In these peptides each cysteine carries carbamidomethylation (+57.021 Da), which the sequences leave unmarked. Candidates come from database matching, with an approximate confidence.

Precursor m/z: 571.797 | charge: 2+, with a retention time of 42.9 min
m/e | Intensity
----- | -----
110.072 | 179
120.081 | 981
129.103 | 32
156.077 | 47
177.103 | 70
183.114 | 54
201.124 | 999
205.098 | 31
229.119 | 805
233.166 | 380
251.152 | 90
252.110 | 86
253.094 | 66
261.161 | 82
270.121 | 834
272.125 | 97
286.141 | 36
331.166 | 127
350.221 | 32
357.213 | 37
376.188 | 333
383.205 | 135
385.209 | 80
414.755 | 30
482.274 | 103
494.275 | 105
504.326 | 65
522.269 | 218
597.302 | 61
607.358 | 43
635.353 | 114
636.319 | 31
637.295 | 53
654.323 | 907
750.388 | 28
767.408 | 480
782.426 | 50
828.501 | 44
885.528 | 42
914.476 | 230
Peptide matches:
#1 DLFIGDVIHN	99%
Calculated monoisotopic mass: 1141.5768 Da | Bonds covered: 7 of 9 | Organism: Homo sapiens | Observed mass: 1141.579 Da | Residues whose order the peaks leave open: D1-L2, H9-N10
Peaks accounted for: 110.072 H immonium, 120.081 F immonium, 201.124 a2, 229.119 b2, 233.166 int LF-CO, 251.152 int IH, 252.110 y2-H2O, 253.094 y2-NH3, 261.161 int LF, 270.121 y2, 272.125 int GDV, 286.141 int IGD, 350.221 int VIH, 376.188 b3, 383.205 y3, 385.209 int IGDV, 482.274 y4, 597.302 y5, 637.295 y6-NH3, 654.323 y6, 767.408 y7, 914.476 y8

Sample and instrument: Sample source (organism): Homo sapiens. Acquired with HCD fragmentation.